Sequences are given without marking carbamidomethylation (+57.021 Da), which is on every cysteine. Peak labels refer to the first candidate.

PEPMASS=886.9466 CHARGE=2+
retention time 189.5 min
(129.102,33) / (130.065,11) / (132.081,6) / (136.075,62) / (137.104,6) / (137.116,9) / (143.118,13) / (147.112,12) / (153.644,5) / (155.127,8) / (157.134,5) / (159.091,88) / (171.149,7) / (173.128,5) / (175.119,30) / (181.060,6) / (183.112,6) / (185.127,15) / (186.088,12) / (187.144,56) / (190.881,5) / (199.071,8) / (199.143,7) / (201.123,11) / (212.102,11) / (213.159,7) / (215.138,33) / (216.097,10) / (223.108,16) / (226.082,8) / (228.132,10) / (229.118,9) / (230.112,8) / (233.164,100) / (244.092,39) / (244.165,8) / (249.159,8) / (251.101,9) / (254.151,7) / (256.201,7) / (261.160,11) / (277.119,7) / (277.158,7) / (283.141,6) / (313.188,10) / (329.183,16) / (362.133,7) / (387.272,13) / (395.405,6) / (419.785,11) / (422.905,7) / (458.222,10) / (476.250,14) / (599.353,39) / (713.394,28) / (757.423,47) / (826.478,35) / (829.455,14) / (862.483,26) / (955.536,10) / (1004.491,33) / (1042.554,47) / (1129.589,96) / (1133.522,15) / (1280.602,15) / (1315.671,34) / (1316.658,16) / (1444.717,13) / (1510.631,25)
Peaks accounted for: 175.119: y1 +R, 387.272: y3 +LV, 599.353: y5 +PD, 713.394: y6 +N, 826.478: y7 +I, 1042.554: y9 +SQ(deam), 1129.589: y10 +S, 1315.671: y11 +W, 1444.717: y12 +E, 215.138: b2 +TL, 329.183: b3 +N, 458.222: b4 +E, 187.144: a2, 201.123: int. DL-CO, 212.102: int. NP, 213.159: int. LV, 216.097: int. NE-CO, 226.082: int. NE-H2O, 228.132: int. LN, 229.118: int. DL, 244.092: int. NE, 159.091: Imm-W
Candidate: TLNEWSSQ(deam)INPDLVR (prob. 99%)
Precursor error: +2.6 ppm; Backbone bonds with an ion: 10 of 14; Protein match: Glutamate--cysteine ligase regulatory subunit (GCLM, P48507); Organism: Homo sapiens; Measured neutral mass: 1771.879 Da; Residues whose order the peaks leave open: T1-L2, S7-Q8, P11-D12, L13-V14

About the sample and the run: Organism: Homo sapiens. Experimental condition: material: eutopic endometrial stromal cells; clinical group: control (no endometriosis); method: SILAC spike-in standard, Q Exactive LC-MS/MS. The digest was prepared with trypsin. MS/MS fragmentation: HCD.